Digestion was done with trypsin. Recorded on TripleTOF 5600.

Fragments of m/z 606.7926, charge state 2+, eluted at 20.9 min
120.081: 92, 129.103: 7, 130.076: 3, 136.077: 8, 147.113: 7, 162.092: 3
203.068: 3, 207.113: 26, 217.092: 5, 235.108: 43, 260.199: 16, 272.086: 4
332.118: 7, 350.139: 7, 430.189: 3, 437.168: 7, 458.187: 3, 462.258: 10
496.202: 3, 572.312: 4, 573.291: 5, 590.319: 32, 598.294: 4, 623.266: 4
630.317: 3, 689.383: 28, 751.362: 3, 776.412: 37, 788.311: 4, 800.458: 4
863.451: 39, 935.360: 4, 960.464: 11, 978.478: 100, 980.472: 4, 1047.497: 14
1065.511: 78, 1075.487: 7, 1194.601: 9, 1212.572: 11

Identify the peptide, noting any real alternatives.
FSDSSVQSDIK
Probability correct: 99%

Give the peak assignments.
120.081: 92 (Imm-F), 129.103: 7 (y1-H2O), 130.076: 3 (?), 136.077: 8 (?), 147.113: 7 (y1), 162.092: 3 (?)
203.068: 3 (int SD), 207.113: 26 (a2), 217.092: 5 (?), 235.108: 43 (b2), 260.199: 16 (y2), 272.086: 4 (?)
332.118: 7 (?), 350.139: 7 (b3), 430.189: 3 (?), 437.168: 7 (b4), 458.187: 3 (?), 462.258: 10 (y4)
496.202: 3 (?), 572.312: 4 (y5-H2O), 573.291: 5 (y5-NH3), 590.319: 32 (y5), 598.294: 4 (?), 623.266: 4 (b6)
630.317: 3 (?), 689.383: 28 (y6), 751.362: 3 (?), 776.412: 37 (y7), 788.311: 4 (?), 800.458: 4 (?)
863.451: 39 (y8), 935.360: 4 (?), 960.464: 11 (y9-H2O), 978.478: 100 (y9), 980.472: 4 (?), 1047.497: 14 (y10-H2O)
1065.511: 78 (y10), 1075.487: 7 (?), 1194.601: 9 (?), 1212.572: 11 (prec)